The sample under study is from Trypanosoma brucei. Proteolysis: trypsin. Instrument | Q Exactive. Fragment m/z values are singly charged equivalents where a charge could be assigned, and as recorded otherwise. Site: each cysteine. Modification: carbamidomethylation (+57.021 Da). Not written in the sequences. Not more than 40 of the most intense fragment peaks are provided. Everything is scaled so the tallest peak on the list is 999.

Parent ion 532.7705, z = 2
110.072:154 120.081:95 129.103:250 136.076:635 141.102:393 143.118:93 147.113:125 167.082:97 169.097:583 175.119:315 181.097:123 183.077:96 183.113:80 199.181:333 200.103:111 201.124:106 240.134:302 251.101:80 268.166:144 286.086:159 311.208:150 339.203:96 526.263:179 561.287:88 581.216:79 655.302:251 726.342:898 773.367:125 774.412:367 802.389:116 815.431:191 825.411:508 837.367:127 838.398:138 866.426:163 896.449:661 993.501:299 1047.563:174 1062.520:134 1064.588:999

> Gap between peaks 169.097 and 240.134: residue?
Peak-to-peak difference 71.037; matches alanine (A), residue mass 71.037.

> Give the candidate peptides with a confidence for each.
APAVAEYTSR (high, 99%)

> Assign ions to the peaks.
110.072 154 ?
120.081 95 ?
129.103 250 ?
136.076 635 imm Y
141.102 393 a2
143.118 93 ?
147.113 125 ?
167.082 97 ?
169.097 583 b2
175.119 315 y1
181.097 123 ?
183.077 96 ?
183.113 80 ?
199.181 333 ?
200.103 111 ?
201.124 106 ?
240.134 302 b3
251.101 80 ?
268.166 144 internal-PAV
286.086 159 ?
311.208 150 a4
339.203 96 b4
526.263 179 y4
561.287 88 ?
581.216 79 ?
655.302 251 y5
726.342 898 y6
773.367 125 ?
774.412 367 ?
802.389 116 ?
815.431 191 ?
825.411 508 y7
837.367 127 ?
838.398 138 ?
866.426 163 ?
896.449 661 y8
993.501 299 y9
1047.563 174 ?
1062.520 134 ?
1064.588 999 ?